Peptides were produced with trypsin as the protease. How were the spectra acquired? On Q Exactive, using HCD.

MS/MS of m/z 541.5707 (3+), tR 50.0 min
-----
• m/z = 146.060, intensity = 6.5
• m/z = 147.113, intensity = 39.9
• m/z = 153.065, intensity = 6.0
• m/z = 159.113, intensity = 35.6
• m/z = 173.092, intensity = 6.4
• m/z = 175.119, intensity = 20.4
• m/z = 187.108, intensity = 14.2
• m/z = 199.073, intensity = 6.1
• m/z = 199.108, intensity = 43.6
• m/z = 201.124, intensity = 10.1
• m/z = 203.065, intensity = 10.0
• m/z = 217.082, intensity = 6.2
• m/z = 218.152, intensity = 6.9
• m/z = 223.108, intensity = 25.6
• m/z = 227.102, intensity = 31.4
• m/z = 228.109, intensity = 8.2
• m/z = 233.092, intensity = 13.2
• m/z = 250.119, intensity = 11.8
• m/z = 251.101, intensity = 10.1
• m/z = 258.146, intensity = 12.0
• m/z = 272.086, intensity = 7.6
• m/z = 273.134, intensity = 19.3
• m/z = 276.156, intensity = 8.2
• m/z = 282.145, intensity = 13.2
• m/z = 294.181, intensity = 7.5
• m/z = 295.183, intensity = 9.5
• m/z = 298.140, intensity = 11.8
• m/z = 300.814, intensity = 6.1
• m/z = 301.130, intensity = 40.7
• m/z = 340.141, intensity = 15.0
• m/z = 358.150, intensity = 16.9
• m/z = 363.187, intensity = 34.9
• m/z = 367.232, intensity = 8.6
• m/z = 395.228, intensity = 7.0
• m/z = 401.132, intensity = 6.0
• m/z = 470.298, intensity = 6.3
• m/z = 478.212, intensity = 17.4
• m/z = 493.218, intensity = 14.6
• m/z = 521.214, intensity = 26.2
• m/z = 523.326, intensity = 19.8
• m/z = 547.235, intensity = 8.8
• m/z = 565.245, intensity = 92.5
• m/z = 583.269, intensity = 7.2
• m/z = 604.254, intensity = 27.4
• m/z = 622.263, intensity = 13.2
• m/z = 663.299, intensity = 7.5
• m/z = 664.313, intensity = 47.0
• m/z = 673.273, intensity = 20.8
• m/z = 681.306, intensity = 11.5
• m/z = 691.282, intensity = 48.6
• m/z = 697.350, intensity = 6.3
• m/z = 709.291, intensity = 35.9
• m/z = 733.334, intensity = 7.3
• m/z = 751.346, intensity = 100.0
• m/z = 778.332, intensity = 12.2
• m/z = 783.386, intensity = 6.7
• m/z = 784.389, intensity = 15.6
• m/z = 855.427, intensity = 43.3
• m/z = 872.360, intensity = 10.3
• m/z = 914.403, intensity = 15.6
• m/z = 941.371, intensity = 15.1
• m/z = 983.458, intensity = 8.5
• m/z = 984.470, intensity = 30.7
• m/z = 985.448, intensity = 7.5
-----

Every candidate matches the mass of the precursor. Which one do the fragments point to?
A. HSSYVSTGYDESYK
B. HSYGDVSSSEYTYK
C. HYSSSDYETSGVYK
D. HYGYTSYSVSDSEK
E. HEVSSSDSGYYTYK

D, sequence HYGYTSYSVSDSEK. b and y ions matched in the spectrum: 2 for A, 1 for B, 3 for C, 14 for D and 1 for E.

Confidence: almost certain, 99%
What each peak is:
y(1) 147.113
int. SV-CO 159.113
y(3)-H2O 2+ 173.092
int. SV 187.108
int. SE-H2O 199.073
int. SD 203.065
int. SE 217.082
int. SY-CO 223.108
int. SY-H2O 233.092
int. SY 251.101
y(2)-H2O 258.146
a(2) 273.134
y(2) 276.156
b(2) 301.130
b(3)-H2O 340.141
b(3) 358.150
y(3) 363.187
y(4) 478.212
a(4) 493.218
b(4) 521.214
y(5)-H2O 547.235
y(5) 565.245
b(5)-H2O 604.254
b(5) 622.263
y(6) 664.313
b(6)-H2O 691.282
b(6) 709.291
y(7)-H2O 733.334
y(7) 751.346
b(7) 872.360
y(8) 914.403
b(8)-H2O 941.371